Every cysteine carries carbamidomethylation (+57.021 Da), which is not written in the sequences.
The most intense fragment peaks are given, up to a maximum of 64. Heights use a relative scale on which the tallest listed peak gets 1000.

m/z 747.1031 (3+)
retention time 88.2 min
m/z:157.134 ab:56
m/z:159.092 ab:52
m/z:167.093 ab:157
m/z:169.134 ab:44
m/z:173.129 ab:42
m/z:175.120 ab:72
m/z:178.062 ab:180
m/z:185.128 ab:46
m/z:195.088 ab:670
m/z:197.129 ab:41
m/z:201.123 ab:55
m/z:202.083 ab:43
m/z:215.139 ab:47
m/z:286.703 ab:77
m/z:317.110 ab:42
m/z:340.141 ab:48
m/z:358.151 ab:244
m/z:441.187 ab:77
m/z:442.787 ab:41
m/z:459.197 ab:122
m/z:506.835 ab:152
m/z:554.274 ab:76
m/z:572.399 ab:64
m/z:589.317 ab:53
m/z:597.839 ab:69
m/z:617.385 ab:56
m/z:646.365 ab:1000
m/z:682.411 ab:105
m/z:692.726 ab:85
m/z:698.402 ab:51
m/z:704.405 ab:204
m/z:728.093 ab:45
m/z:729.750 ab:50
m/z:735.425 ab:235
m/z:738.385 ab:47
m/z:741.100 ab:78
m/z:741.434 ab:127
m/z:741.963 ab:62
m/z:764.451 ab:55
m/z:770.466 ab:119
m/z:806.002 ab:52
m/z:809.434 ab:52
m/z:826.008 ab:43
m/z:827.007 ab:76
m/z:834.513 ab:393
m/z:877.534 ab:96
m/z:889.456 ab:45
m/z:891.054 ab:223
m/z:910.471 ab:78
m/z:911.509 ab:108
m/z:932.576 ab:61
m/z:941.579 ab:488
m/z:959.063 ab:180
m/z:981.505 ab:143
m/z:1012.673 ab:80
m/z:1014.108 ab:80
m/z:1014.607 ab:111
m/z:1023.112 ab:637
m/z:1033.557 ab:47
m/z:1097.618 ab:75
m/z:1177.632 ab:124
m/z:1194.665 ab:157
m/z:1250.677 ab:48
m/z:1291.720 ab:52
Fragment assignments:
| m/z | ion |
|---|---|
| 572.399 | y4 |
| 286.703 | y4++ |
| 506.835 | y8++ |
| 806.002 | y13++ |
| 834.513 | y14++ |
| 891.054 | y15++ |
| 941.579 | y16++ |
| 1023.112 | y17++ |
| 682.411 | y17+++ |
| 728.093 | y18+++ |
| 195.088 | b2 |
| 358.151 | b3 |
| 459.197 | b4 |
| 932.576 | y16-H2O++ |
| 1014.108 | y17-H2O++ |
| 1014.607 | y17-NH3++ |
| 340.141 | b3-H2O |
| 441.187 | b4-H2O |
| 554.274 | b5-H2O |
| 167.093 | a2 |
| 741.100 | p-H2O+++ |
| 741.434 | p-NH3+++ |
| 197.129 | internal TI-H2O |
| 215.139 | internal TI |
Candidate sequences:
  GHYTIGKEIIDLVLDRIRK (probable)
PTMs: none; Formula: C101H171N29O28; Backbone bonds with an ion: 8 of 18; Neutral mass: 2238.287 Da; Residues the ladder does not order: K7-D11, L12-D15, R16-K19

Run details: Species sampled: Homo sapiens. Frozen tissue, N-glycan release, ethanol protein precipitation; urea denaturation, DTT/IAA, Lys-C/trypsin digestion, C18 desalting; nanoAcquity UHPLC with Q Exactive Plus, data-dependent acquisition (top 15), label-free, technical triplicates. Recorded for this sample: material: lung tissue; clinical group: lung adenocarcinoma tumor; method: nanoLC-MS/MS, Q Exactive Plus, data-dependent, label-free. Enzyme used for proteolysis: trypsin. Precursor fragmentation: HCD.